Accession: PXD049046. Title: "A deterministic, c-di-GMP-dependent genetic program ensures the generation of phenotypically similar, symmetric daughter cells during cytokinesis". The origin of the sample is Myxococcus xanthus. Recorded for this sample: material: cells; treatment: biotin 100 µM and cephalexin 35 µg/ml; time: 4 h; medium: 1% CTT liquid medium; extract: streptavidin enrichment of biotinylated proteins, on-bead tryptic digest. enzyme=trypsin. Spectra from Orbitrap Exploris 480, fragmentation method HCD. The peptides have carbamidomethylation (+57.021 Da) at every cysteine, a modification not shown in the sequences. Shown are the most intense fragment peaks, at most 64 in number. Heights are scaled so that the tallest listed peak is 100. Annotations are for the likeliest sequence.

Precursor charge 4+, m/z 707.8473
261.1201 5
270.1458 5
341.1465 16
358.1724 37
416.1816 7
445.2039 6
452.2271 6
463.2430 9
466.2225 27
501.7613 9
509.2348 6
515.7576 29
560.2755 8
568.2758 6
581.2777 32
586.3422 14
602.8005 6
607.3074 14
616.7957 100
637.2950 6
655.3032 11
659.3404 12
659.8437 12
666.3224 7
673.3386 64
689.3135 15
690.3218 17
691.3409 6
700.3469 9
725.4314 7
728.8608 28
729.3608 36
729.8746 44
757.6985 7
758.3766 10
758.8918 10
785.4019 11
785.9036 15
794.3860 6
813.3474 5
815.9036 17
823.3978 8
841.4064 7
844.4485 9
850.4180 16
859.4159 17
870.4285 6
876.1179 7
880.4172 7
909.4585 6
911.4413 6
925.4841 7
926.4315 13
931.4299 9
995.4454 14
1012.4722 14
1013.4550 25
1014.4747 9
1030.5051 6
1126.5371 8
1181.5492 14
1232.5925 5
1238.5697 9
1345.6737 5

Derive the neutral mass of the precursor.
2827.360 Da = 4 × (m/z − 1.00728).

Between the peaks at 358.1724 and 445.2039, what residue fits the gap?
The gap is 87.0315, which matches serine (S), residue mass 87.0320.

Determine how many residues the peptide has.
28 residues long.

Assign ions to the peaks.
y3 +AGN 261.1201 | y4 +P 358.1724 | y5 +S 445.2039 | y10 1012.4722 | b4 416.1816 | b6 +IH 666.3224 | b8 +GA 794.3860 | b9 +H 931.4299 | b9 2+ 466.2225 | b10 +V 1030.5051 | b10 2+ 515.7576 | b11 2+ +M 581.2777 | b12 +A 1232.5925 | b12 2+ 616.7957 | b13 +L 1345.6737 | b13 2+ 673.3386 | b14 2+ +L 729.8746 | b16 2+ +GD 815.9036 | b17 2+ +S 859.4159 | b22 3+ 757.6985 | y4-NH3 341.1465 | y10-NH3 995.4454 | y12-NH3 1181.5492 | b17-H2O 2+ 850.4180

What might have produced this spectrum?
ATQDIHGAHVMALLGDSVTTDHISPAGN
Certainty: confident